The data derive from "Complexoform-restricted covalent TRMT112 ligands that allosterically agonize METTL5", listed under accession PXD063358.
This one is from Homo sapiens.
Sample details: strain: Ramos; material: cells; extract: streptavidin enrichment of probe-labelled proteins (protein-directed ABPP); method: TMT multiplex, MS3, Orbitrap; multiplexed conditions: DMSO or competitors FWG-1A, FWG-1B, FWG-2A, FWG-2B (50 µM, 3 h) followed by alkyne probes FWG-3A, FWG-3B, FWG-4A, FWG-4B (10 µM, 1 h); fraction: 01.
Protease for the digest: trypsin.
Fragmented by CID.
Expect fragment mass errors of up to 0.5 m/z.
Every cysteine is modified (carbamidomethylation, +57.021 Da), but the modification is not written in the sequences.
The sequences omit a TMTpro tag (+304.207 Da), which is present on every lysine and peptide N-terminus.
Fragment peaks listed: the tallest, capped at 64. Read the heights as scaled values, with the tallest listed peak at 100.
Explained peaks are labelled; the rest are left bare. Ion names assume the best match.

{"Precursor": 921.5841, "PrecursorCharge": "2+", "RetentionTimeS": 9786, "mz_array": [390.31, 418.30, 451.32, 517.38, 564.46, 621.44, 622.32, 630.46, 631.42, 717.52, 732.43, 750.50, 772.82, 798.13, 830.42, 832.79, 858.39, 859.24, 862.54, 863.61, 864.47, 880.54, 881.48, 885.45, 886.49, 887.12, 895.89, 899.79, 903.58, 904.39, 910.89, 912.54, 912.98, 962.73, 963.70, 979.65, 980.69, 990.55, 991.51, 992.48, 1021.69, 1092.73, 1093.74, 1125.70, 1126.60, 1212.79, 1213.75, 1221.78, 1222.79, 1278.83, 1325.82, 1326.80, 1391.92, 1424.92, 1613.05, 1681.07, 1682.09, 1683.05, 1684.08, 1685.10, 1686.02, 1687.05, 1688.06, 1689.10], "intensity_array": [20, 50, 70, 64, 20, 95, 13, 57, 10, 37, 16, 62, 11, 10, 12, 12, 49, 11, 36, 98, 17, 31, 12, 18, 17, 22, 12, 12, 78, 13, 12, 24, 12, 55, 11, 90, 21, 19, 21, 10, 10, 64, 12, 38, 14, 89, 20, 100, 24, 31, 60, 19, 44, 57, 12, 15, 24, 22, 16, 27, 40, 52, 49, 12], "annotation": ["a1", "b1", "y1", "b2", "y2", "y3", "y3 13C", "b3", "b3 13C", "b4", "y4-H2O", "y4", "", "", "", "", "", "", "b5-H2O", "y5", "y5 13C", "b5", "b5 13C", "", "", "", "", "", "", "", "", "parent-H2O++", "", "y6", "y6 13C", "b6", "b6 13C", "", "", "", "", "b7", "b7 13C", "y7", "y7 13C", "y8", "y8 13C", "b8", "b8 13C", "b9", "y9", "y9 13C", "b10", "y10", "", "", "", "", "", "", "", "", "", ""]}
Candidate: LVLSYVLEGLK
Chance of being right: 0.99
Close rivals: none
Mods: only the fixed ones
Chemical formula: C75[13C]14H150N14[15N]4O22
Precursor error: +0.7 ppm
Matched intensity: 70%
From protein: Erythroid differentiation-related factor 1 (EDRF1, Q3B7T1)
Location: 603-613
Species: Homo sapiens
Observed mass: 1841.154 Da
Order not fixed by the main ion series: none